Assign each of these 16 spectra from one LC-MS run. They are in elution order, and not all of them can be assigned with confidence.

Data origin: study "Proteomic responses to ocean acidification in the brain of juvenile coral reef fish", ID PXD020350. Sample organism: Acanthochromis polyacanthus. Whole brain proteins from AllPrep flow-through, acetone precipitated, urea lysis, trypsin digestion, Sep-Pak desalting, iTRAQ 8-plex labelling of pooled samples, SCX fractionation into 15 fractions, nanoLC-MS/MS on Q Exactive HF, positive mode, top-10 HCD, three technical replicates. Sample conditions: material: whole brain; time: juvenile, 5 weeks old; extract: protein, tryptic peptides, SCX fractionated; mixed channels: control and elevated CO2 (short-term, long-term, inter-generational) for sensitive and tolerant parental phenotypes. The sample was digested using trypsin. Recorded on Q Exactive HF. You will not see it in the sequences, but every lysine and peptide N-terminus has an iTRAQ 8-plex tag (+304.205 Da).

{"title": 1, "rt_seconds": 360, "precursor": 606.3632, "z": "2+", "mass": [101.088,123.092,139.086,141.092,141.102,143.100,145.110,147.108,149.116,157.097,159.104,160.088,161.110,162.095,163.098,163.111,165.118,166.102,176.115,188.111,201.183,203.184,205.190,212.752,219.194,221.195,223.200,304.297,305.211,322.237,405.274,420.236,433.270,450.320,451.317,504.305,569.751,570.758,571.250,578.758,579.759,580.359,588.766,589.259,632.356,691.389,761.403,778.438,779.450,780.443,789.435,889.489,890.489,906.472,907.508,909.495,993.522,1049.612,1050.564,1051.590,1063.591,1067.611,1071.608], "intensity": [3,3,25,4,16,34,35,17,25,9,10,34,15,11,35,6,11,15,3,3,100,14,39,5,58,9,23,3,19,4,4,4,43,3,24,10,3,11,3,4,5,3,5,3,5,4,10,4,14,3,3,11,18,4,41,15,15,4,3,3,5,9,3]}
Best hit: none found

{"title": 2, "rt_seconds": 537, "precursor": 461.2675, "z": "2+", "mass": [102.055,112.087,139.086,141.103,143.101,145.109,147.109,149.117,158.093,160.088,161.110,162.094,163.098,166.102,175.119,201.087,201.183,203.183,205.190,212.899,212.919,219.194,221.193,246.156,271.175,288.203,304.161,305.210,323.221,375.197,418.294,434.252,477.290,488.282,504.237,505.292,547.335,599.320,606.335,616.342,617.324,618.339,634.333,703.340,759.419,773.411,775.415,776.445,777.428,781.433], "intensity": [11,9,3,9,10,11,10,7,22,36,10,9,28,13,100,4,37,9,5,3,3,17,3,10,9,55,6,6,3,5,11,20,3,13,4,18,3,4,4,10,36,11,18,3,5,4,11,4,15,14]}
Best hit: no confident match

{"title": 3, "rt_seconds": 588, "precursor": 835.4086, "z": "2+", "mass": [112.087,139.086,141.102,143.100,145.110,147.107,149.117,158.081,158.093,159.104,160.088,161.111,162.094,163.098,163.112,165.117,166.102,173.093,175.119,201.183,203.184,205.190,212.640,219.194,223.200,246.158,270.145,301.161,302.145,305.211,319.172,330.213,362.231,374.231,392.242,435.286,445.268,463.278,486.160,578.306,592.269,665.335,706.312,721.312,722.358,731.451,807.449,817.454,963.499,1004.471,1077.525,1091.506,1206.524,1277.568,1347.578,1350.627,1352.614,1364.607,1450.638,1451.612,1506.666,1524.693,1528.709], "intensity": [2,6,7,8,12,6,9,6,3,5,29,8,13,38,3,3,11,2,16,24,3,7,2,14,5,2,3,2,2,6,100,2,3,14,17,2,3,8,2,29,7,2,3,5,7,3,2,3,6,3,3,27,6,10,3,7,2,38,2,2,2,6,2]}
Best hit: no reliable match

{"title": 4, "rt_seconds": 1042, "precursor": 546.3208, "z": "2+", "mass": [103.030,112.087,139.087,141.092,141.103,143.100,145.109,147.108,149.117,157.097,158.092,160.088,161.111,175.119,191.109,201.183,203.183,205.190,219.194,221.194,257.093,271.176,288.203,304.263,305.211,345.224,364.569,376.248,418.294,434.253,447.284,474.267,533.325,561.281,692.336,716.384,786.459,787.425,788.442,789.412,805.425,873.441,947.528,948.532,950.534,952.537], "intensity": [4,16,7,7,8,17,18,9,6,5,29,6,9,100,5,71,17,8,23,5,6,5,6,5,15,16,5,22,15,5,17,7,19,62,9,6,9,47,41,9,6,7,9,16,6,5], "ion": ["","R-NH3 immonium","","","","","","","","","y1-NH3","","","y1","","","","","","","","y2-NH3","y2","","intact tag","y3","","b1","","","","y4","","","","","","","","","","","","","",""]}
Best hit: ALEEGLR (prob. 80%); else none of these (prob. 20%)

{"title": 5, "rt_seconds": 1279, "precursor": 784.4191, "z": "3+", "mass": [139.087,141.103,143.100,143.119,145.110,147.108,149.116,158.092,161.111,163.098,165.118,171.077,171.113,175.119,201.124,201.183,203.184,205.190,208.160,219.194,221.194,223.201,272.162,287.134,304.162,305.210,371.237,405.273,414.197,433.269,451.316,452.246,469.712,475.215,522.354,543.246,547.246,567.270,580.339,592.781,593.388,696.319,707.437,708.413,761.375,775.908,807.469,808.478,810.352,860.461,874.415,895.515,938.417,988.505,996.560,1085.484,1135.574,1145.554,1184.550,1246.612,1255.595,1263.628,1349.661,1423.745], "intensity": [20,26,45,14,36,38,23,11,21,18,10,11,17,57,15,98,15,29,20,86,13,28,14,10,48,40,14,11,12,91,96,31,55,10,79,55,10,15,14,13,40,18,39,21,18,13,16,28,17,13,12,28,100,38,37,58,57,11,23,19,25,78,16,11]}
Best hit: unidentified

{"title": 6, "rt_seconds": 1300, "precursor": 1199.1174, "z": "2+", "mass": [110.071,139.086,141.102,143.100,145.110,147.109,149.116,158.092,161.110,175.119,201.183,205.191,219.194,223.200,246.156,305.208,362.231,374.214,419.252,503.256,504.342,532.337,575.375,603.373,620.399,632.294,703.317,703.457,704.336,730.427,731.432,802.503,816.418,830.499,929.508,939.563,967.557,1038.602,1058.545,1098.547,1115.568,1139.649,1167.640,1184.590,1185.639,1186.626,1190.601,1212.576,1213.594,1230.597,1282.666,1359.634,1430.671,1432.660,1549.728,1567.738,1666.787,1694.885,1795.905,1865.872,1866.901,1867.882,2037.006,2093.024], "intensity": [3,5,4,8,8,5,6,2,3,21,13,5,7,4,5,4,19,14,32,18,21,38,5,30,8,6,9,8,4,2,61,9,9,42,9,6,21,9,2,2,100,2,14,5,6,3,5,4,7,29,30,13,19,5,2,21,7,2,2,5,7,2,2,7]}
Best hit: none found

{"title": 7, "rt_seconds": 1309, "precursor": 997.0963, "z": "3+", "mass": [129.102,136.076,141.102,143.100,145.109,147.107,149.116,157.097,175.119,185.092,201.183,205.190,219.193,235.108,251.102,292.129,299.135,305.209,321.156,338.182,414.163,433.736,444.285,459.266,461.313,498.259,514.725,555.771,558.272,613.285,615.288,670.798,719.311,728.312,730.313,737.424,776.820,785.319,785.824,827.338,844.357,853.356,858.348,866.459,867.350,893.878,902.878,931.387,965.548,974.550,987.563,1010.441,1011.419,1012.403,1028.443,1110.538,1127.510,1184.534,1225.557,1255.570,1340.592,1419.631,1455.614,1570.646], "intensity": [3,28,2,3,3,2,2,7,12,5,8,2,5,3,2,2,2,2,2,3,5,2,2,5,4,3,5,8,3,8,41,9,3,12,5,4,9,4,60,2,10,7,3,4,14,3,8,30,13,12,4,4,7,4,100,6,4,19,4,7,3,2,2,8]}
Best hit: no confident match
Seems to contain ions of: RFEEEDDDDDYAGVPSNDGGYYR (3+), giving y1 at 175.119; y2 at 338.182; y5 at 615.288; y6 at 730.313; b3 at 737.424; y7 at 844.357; y8 at 931.387; y9 at 1028.443; b6 at 1110.538; y10 at 1127.510; y11 at 1184.534; b7 at 1225.557; y12 at 1255.570; b8 at 1340.592; b9 at 1455.614; b10 at 1570.646

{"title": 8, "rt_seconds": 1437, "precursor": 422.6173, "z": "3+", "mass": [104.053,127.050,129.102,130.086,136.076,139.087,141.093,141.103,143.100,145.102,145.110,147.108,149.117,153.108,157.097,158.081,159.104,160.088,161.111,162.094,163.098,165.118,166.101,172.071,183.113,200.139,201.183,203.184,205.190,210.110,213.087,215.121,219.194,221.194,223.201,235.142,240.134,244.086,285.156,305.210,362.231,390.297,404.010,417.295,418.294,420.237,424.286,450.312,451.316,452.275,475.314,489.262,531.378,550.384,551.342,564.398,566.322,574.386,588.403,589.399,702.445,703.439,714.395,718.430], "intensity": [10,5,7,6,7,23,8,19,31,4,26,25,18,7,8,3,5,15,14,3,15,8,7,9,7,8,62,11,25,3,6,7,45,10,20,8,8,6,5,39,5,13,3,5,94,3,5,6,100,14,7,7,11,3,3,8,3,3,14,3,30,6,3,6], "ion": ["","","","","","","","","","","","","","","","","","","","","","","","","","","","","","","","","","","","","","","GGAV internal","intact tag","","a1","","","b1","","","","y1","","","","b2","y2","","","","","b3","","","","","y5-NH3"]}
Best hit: LLGGAVK (prob. 50%); else none of these (prob. 50%)

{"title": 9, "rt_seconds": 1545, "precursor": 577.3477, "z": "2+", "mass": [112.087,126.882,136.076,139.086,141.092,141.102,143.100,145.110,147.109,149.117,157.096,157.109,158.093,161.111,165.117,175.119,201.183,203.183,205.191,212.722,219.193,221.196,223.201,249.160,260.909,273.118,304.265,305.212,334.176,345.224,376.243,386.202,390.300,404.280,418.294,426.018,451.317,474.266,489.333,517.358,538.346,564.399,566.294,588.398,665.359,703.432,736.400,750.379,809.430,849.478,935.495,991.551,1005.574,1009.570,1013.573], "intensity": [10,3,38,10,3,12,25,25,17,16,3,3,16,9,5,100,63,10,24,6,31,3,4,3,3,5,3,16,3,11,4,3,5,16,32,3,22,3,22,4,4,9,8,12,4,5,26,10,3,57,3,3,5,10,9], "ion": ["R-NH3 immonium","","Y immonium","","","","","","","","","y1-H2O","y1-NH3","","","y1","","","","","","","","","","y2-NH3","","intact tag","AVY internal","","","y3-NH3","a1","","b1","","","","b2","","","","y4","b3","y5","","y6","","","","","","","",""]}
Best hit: LAVYIDR (prob. 60%); else none of these (prob. 40%)

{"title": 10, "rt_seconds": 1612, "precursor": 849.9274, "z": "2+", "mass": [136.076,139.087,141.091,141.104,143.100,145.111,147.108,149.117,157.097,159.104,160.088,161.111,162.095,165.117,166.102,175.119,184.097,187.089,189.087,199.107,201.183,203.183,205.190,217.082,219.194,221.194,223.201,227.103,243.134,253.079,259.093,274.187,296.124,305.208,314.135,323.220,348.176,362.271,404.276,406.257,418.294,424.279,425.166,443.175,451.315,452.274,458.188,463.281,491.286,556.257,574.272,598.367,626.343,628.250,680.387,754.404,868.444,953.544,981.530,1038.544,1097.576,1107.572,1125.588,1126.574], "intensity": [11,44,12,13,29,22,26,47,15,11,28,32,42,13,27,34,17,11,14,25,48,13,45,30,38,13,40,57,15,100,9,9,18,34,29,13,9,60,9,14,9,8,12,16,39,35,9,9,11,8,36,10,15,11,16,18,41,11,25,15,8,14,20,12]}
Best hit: not identified

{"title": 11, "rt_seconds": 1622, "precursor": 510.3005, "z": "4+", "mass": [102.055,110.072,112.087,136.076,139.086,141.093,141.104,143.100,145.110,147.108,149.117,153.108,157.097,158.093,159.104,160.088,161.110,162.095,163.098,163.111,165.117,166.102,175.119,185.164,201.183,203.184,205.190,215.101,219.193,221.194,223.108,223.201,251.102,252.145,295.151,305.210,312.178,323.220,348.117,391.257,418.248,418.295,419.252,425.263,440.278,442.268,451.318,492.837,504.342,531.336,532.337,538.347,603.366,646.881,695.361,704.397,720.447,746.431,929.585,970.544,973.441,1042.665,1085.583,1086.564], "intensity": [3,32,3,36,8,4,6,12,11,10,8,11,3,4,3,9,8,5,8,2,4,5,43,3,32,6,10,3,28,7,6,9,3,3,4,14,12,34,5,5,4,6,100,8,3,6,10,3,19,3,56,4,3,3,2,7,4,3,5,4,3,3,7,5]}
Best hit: unassigned

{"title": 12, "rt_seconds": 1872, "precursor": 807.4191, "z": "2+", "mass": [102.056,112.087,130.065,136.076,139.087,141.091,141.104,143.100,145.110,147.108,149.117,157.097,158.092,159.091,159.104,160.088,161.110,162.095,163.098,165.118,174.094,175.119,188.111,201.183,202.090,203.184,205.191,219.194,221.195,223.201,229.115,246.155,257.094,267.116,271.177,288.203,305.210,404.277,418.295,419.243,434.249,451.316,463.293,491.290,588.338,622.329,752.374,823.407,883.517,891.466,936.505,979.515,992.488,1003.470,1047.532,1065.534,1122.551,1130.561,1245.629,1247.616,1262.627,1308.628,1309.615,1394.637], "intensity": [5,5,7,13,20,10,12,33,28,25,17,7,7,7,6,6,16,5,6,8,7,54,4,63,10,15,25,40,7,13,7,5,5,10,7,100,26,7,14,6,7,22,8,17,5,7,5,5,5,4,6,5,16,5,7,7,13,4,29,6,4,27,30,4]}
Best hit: unidentified

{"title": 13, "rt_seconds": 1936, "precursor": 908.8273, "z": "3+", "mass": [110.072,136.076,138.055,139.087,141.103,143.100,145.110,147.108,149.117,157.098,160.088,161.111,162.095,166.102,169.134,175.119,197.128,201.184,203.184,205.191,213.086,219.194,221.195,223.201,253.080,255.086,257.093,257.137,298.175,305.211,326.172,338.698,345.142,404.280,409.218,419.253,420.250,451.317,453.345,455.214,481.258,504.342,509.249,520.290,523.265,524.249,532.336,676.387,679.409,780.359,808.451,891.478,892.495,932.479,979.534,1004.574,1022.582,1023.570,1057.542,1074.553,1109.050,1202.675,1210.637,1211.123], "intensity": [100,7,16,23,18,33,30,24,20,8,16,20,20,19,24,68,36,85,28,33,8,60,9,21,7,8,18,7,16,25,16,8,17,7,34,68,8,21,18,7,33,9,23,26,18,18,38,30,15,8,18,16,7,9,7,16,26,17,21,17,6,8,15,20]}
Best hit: unassigned

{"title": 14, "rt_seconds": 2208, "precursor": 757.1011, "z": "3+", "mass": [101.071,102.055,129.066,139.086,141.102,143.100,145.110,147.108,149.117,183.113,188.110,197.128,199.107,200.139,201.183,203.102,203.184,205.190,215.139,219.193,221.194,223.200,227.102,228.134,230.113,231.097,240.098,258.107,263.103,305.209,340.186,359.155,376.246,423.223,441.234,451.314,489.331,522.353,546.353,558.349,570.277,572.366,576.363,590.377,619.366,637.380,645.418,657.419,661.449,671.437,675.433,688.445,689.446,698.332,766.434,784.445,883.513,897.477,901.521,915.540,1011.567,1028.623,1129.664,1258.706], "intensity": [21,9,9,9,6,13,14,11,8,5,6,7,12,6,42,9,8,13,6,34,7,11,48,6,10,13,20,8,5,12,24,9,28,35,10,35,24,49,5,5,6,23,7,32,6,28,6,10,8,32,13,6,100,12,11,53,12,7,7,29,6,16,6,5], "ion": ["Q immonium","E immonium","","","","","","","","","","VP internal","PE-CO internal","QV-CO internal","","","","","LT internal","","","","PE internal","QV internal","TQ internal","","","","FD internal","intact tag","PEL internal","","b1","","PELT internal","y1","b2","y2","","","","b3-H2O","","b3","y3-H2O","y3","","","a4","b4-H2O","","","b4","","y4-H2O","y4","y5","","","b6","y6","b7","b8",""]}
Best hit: ALTVPELTQQVFDAK at M+1 (prob. 90%)
Intensity explained: 64%

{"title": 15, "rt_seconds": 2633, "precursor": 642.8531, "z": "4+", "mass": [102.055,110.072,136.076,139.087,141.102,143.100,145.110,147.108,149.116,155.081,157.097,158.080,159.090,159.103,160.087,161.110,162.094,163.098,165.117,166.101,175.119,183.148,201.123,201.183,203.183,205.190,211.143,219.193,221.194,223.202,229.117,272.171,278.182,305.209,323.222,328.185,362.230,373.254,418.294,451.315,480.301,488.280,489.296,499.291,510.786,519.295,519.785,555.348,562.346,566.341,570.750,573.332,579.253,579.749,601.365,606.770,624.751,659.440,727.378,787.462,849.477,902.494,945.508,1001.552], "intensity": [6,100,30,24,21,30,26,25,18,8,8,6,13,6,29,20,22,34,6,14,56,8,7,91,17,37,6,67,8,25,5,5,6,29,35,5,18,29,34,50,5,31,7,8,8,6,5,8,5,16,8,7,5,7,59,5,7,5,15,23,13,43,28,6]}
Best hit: unknown

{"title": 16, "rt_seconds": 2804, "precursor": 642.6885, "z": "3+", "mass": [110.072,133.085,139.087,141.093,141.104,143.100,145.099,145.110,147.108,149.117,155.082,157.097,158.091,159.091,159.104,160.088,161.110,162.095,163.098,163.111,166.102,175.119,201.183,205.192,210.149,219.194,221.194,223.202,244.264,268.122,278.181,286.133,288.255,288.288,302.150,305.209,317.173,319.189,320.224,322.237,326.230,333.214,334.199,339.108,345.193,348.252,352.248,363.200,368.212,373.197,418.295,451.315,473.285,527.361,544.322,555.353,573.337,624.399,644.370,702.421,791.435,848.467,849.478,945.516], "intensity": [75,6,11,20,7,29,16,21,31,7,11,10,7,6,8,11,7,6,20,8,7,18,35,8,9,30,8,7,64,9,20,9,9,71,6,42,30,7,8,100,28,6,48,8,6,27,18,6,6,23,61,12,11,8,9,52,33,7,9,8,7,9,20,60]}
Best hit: not identified